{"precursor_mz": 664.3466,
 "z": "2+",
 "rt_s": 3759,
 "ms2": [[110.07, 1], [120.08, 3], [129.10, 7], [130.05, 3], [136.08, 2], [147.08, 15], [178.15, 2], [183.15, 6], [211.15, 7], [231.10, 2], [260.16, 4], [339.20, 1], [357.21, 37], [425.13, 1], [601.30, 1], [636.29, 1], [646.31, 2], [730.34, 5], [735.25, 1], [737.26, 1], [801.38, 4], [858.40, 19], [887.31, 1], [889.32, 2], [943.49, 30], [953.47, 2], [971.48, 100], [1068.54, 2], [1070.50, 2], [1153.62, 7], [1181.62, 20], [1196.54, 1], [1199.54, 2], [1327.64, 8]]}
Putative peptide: REDSLEAGLPLQ - almost certain, 99%
Modified residues: none
Formula: C56H94N16O21
Calculated monoisotopic mass: 1326.6779 Da
Share of listed intensity explained: 86%
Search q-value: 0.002
Protein match: Chromogranin-A (CHGA, P10645)
Position in protein: 399-410
Neutral mass: 1326.679 Da
What each peak is: [(147.08, "y1+"), (260.16, "y2+"), (357.21, "y3+"), (601.30, "b5+"), (730.34, "b6+"), (801.38, "b7+"), (858.40, "b8+"), (971.48, "b9+"), (1068.54, "b10+"), (1181.62, "b11+"), (130.05, "y1-NH3+"), (339.20, "y3-H2O+"), (953.47, "b9-H2O+"), (943.49, "a9+"), (1153.62, "a11+"), (183.15, "internal-LP-CO"), (211.15, "internal-LP")]

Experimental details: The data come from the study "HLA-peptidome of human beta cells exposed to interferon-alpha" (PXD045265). The sample was sourced from Homo sapiens. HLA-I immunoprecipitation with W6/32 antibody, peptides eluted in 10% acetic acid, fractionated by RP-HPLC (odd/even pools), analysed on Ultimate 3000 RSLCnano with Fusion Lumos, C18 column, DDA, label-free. The sample: strain: ECN90 beta-cell line; material: pancreatic beta cells; treatment: interferon-alpha; fraction: even HPLC fractions pool. Sample preparation did not include digestion with a protease.